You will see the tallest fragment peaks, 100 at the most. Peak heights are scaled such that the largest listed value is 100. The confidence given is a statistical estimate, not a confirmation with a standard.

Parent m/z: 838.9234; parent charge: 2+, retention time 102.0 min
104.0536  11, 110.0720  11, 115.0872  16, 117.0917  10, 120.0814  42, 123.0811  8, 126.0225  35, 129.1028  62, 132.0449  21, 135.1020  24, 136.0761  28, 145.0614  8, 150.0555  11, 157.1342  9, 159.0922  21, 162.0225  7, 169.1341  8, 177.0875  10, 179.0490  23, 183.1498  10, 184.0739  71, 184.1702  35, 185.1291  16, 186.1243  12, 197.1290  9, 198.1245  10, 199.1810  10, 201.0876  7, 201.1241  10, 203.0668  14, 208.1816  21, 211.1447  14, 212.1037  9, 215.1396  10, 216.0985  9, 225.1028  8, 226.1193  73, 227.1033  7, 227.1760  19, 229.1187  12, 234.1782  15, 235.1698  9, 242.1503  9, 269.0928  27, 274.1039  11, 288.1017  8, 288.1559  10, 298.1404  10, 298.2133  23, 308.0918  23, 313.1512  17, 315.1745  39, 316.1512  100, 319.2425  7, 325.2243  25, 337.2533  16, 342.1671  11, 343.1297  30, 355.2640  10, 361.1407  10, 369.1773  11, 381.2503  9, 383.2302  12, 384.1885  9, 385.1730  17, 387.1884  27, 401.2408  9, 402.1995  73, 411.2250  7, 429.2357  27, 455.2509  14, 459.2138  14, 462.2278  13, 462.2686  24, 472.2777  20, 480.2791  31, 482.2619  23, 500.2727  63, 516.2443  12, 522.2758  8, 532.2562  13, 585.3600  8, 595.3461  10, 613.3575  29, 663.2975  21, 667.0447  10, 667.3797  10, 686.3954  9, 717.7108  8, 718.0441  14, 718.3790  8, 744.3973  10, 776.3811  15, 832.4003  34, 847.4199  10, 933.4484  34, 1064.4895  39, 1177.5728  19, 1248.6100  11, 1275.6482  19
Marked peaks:
177.0875,y2
402.1995,y4
516.2443,y5
832.4003,y8
933.4484,y9
1064.4895,y10
1177.5728,y11
1248.6100,y12
203.0668,b2
316.1512,b3
429.2357,b4
500.2727,b5
613.3575,b6
744.3973,b7
1275.6482,b12
384.1885,y4-H2O
385.1730,y4-NH3
298.1404,b3-H2O
411.2250,b4-H2O
482.2619,b5-H2O
595.3461,b6-H2O
288.1559,a3
401.2408,a4
472.2777,a5
585.3600,a6
298.2133,internal LLA
313.1512,internal PQS
104.0536,imm. M
Possible peptides:
1) SDLLALMTGKMNPQSA - confident, 99%
Formula: C70H121N19O24S2; Calculated monoisotopic mass: 1675.8273 Da; Precursor mass error: +2.9 ppm; Explained intensity: 35%; Taxon: Mus musculus; Observed mass: 1675.832 Da; Residues whose order the peaks leave open: S1-D2, G9-M11, P13-Q14, S15-A16

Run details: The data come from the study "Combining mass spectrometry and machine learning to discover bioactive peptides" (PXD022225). Source species: Mus musculus. A protease was not used on the sample before the peptides were measured. Fragmentation was carried out by HCD.